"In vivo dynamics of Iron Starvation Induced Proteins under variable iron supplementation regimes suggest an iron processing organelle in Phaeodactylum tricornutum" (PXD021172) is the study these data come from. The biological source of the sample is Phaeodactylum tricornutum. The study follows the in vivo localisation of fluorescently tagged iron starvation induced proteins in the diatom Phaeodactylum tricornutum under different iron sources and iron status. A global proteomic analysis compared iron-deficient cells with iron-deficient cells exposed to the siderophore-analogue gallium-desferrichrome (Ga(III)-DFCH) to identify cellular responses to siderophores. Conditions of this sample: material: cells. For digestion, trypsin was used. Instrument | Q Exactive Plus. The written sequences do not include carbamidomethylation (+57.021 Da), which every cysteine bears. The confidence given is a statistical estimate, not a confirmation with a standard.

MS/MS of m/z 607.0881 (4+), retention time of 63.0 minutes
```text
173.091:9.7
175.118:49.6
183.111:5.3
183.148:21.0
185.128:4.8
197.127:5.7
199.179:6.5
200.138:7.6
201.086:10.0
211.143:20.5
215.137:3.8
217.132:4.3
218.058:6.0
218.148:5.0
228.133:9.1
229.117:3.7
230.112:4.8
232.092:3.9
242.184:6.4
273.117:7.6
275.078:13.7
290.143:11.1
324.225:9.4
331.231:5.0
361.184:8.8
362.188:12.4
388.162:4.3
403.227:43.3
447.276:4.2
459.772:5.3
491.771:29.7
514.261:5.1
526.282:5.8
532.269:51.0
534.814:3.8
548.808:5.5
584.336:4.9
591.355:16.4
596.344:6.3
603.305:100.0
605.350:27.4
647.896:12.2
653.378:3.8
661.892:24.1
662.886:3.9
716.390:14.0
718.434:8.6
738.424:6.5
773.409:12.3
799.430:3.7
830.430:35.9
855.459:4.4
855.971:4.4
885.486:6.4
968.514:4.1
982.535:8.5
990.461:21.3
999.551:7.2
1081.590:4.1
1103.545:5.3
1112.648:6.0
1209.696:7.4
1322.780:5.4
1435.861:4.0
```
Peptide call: IKLNDKWTPIILCGGLAEIDR
Estimated probability: 99%
Other candidates: -
Modified residues: only the fixed ones | Molecular formula: C109H181N29O31S | Mass error: +1.4 ppm | Explained intensity: 80% | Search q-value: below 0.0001 | Protein: ATP synthase epsilon chain, chloroplastic (atpE, A0T0D1) | Location: 51-71 | Observed mass: 2424.323 Da
Peak labels: y5 (603.305) | y4 (532.269) | y1 (175.118) | y3 (403.227) | y8 (830.430) | b8-17(2+) (491.771) | b10(2+) (605.350) | b11(2+) (661.892) | y9 (990.461) | int. PI-28 (183.148) | int. PI (211.143) | y6 (716.390) | int. CGG (275.078) | y7 (773.409) | y2 (290.143) | int. AE (201.086) | int. AE-28 (173.091) | int. PII (324.225) | int. LN (228.133) | b12(2+) (718.434) | b8-17 (982.535) | int. LN-28 (200.138) | y2-17 (273.117) | b10 (1209.696) | b8 (999.551) | b2 (242.184) | b10-18(2+) (596.344) | int. CG (218.058) | b9(2+) (548.808) | b11 (1322.780) | y10 (1103.545) | y4-18 (514.261) | b5 (584.336) | int. LA (185.128) | int. LCGG (388.162) | b12 (1435.861) | b11-17(2+) (653.378) | int. ID (229.117)